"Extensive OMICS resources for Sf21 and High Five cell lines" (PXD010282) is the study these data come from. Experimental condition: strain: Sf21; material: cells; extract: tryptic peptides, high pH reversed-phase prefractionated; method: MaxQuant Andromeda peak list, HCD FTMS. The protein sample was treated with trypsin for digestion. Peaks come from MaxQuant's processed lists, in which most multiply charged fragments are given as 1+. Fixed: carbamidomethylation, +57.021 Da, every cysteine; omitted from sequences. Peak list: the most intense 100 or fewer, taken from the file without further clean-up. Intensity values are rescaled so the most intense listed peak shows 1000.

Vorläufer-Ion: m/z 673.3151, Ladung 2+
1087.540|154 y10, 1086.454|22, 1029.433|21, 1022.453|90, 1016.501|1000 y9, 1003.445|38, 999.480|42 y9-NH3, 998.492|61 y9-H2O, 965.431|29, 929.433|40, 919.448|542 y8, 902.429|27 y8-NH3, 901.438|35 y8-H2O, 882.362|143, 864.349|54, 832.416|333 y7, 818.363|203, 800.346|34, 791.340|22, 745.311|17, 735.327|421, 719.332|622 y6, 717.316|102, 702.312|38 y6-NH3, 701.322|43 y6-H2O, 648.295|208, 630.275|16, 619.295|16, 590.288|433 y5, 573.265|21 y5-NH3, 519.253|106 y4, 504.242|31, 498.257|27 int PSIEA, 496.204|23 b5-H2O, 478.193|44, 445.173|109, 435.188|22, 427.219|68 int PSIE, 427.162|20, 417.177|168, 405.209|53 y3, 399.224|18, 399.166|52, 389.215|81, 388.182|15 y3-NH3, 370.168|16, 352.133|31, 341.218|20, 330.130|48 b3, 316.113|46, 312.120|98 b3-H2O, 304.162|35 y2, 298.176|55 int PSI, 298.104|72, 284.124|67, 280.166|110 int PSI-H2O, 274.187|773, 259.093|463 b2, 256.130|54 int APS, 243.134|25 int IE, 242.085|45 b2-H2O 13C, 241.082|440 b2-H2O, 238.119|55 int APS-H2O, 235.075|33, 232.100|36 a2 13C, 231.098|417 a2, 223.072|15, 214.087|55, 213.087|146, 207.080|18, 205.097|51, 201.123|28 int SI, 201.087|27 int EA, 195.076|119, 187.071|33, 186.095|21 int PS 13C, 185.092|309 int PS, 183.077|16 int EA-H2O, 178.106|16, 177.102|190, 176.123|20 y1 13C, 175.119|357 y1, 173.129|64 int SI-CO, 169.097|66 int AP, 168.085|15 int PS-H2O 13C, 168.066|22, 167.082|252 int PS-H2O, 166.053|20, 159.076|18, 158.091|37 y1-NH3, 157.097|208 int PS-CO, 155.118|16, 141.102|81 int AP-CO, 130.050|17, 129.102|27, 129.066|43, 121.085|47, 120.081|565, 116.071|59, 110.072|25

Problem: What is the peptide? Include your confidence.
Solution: EEAPSIEANTER
Estimated confidence: confident

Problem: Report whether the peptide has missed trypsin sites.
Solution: No.

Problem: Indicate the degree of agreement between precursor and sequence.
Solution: Error in ppm: -0.1 (calculated m/z 673.3151).

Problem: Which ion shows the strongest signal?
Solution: Peak m/z 1016.501 -> y9: the last 9 residues (PSIEANTER), charge 1+.

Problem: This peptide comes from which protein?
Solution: La-related protein 1 isoform X1 (LOC118281112, A0A9R0E1W7, Spodoptera frugiperda), residues 603 to 614 (not unique: other genes encoding it, 1).